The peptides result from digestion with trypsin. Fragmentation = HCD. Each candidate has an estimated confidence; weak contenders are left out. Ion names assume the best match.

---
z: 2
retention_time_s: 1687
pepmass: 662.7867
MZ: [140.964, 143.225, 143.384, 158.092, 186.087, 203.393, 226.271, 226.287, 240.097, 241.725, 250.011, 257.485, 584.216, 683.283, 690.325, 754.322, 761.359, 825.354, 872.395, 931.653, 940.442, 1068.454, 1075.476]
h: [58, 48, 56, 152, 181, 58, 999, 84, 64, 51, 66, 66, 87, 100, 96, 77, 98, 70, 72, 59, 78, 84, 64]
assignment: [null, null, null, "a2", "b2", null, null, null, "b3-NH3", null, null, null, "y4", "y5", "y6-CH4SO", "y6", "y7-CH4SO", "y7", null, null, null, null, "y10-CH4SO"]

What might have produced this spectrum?
NAADQAAVDM(ox)M(ox)R
ID confidence: 0.99
Not ruled out: none close